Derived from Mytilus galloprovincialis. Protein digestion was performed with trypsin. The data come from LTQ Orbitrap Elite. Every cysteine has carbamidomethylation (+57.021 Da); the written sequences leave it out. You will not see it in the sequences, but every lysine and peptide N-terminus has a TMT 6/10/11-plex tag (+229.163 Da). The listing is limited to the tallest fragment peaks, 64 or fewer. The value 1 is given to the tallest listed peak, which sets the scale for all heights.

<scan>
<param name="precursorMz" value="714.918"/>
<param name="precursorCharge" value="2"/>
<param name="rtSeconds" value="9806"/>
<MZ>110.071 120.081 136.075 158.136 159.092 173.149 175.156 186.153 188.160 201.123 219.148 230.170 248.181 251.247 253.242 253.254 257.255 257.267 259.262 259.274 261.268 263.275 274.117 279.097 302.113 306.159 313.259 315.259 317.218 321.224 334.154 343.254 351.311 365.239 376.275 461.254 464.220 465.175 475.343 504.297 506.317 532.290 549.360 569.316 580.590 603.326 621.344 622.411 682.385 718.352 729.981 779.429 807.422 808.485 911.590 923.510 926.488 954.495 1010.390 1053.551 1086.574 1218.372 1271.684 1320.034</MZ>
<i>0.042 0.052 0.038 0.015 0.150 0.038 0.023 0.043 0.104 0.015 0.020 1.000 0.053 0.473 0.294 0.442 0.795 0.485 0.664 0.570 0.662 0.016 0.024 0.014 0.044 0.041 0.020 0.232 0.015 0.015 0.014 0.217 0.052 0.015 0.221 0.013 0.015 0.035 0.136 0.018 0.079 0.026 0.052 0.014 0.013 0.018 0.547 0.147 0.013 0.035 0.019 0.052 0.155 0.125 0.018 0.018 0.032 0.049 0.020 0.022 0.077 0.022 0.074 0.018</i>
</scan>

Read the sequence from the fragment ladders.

For precursor m/z 714.918 and charge 2+: neutral mass 1427.821 Da.

y series read C-terminus first; origin at water plus a proton (19.018):
y1 376.275: +357.257 = K(+229.16)
y2 475.343: +99.068 = V
y3 622.411: +147.068 = F
y4 808.485: +186.074 = W
y5 923.510: +115.025 = D
y6 1086.574: +163.064 = Y
Taking the last y ion from MH+ leaves 342.25 = L/I with the terminal +229.16

b series, reading in from the N-terminus, initial value a proton (1.007):
b1 343.254: +342.247 = L/I with the terminal +229.16
b2 506.317: +163.063 = Y
b3 621.344: +115.027 = D
b4 807.422: +186.078 = W
b5 954.495: +147.073 = F
b6 1053.551: +99.056 = V
Step from the final b ion to the whole peptide (MH+ - H2O): 357.27 = K(+229.16)

Match = IYDWFVK, mass (calc.) = 1427.822 Da. Telling L from I takes more than these masses.

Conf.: 0.99
Ions assigned: 230.170 intact tag, 621.344 b3, 315.259 a1, 376.275 y1, 343.254 b1, 807.422 b4, 159.092 imm. W, 622.411 y3, 475.343 y2, 808.485 y4, 506.317 b2, 1086.574 y6, 779.429 a4, 120.081 imm. F, 954.495 b5, 136.075 imm. Y, 465.175 int(YDW), 1053.551 b6, 923.510 y5